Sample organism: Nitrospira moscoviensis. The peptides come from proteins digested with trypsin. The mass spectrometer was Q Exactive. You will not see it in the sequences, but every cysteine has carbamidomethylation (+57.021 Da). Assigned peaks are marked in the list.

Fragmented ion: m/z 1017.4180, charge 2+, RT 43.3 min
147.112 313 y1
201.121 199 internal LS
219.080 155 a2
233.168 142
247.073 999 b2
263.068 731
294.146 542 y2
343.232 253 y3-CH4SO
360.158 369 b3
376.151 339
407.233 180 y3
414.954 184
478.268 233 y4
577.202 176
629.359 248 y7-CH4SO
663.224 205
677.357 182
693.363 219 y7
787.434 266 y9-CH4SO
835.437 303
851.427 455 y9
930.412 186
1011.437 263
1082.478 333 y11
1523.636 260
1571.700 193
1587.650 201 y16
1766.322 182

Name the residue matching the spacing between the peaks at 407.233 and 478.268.
That is a gap of 71.035, so it matches alanine (A) (residue mass 71.037).

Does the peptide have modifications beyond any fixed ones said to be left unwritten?
Yes, the peptide has oxidation on M19.

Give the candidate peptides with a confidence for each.
MDLSSGSCNACGTGGTALM[Oxidation]K, probability 0.99